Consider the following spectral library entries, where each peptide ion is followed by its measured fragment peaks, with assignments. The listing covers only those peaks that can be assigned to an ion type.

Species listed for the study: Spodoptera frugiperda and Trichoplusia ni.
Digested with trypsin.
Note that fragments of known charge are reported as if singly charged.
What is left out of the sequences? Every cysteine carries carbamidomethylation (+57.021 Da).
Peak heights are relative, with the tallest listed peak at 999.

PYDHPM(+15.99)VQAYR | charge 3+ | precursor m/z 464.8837
136.075 154 immonium Y
175.119 431 y1
233.129 167 a2
409.222 541 y3
416.156 473 int(YDH)
485.216 427 a4
509.252 175 y8++
513.209 157 b4
537.285 427 y4
636.348 624 y5
719.388 455 y6-CH4SO
783.381 167 y6
816.440 991 y7-CH4SO
880.439 999 y7
Chance of being right: 99%

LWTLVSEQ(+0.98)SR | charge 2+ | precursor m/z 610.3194
159.091 59 immonium W
262.151 74 y2
272.176 138 a2
300.171 180 b2
383.211 60 b3-H2O
401.219 73 b3
520.240 30 y4
607.270 322 y5
706.337 385 y6
819.423 304 y7
902.451 57 y8-H2O
920.470 999 y8
1106.558 54 y9
Chance of being right: 98%

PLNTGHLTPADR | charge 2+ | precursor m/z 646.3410
175.119 152 y1
183.149 155 a2
188.105 11 int(NT-CO)
211.145 92 b2
216.098 15 int(NT)
325.188 103 b3
405.220 27 y7++
426.238 14 b4
458.237 199 y4
484.248 17 y9++
532.765 51 y10-NH3++
559.284 212 y5
592.320 24 a6
620.316 66 b6
672.369 177 y6
809.427 153 y7
834.451 61 b8
866.446 217 y8
967.498 206 y9
1081.540 476 y10
1117.573 27 b11
1194.625 169 y11
1291.678 999 precursor
Chance of being right: 99%

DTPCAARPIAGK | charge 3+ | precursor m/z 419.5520
129.066 31 int(AG)
129.103 144 y1-H2O
130.086 81 y1-NH3
133.043 24 immonium C(cam)
147.113 115 y1
189.087 468 a2
204.135 152 y2
217.083 141 b2
230.097 147 int(PC-CO)
258.091 129 int(PC)
275.172 113 y3
392.249 34 y8++
485.312 41 y5
712.443 40 y7
783.486 446 y8
943.513 999 y9
1040.567 882 y10
Chance of being right: 99%